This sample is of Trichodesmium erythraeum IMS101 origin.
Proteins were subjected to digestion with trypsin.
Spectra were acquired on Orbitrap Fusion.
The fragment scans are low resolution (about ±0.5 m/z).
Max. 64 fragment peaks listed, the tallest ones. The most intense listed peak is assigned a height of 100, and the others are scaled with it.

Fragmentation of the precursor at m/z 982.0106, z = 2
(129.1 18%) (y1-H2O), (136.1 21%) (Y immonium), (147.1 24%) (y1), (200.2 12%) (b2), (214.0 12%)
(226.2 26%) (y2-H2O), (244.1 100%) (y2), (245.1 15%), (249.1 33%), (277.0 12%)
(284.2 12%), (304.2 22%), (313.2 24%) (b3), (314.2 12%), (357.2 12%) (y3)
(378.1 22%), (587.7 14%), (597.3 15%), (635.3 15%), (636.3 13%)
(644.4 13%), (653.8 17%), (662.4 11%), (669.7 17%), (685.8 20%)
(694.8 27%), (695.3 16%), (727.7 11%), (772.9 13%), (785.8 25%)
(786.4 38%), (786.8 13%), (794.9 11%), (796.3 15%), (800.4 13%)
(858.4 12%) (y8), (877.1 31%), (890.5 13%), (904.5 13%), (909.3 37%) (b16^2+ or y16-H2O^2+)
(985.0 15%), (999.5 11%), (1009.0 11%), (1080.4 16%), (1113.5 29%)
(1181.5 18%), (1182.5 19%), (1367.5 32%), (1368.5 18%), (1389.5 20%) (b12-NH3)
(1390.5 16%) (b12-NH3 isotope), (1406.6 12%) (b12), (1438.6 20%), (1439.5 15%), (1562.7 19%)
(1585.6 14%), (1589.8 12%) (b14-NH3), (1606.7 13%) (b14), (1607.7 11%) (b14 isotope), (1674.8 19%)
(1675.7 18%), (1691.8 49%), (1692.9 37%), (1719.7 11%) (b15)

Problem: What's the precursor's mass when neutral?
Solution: By the relation M = (m/z − 1.00728) × 2, M is 1962.007 Da.

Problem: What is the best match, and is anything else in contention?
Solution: QALYENDRDSITVTIPK (secure)